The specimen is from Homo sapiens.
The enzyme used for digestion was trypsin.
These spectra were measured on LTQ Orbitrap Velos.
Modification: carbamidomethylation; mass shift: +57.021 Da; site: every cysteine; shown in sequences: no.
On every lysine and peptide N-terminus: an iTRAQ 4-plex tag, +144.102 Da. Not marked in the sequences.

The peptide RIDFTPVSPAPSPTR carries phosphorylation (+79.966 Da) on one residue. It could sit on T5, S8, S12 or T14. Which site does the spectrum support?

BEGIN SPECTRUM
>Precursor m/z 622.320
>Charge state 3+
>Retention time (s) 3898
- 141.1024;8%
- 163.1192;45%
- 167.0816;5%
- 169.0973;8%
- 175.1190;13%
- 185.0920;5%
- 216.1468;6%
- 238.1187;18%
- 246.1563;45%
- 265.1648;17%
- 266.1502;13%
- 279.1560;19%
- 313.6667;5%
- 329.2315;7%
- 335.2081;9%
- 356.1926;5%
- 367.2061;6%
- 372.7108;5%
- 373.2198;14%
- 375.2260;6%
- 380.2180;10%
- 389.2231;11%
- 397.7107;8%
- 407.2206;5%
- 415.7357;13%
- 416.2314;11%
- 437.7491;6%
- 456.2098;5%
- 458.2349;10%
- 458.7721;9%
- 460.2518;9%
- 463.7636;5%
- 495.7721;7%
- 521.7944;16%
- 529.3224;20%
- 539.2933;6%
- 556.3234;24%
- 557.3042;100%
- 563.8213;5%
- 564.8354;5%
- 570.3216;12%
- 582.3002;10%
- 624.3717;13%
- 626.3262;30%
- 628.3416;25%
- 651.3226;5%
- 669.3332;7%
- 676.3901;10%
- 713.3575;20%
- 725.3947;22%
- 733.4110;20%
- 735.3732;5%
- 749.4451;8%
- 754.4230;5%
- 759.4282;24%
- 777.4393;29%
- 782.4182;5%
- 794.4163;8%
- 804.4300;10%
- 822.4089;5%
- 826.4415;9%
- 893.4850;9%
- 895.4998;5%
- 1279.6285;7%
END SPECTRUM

Fits S8, not T5: b5 2+ at 389.2231, b6 2+ at 437.7491 and b5 at 777.4393. ion(s): y5 at 557.3042, y6 at 628.3416 and y7 at 725.3947 | fits: S8 | does not fit: S12. For y5 at 557.3042, y6 at 628.3416 and y7 at 725.3947, S8 gives a match and placement on T14 gives none. The location is S8: RIDFTPVS(+79.97)PAPSPTR.

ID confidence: 99%
Marked peaks: 175.12: y1; 373.22: y3; 460.25: y4; 557.30: y5; 279.16: y5 2+; 628.34: y6; 725.39: y7; 529.32: b3; 265.16: b3 2+; 676.39: b4; 777.44: b5; 389.22: b5 2+; 437.75: b6 2+; 356.19: y3-NH3; 539.29: y5-H2O; 794.42: y8-H3PO4; 397.71: y8-H3PO4 2+; 893.49: y9-H3PO4; 495.77: y10-H3PO4 2+; 759.43: b5-H2O; 380.22: b5-H2O 2+; 521.79: b8-H3PO4 2+; 570.32: b9-H3PO4 2+; 749.45: a5; 141.10: internal PA-CO; 167.08: internal PS-H2O; 169.10: internal PA; 185.09: internal PS; 266.15: internal PAP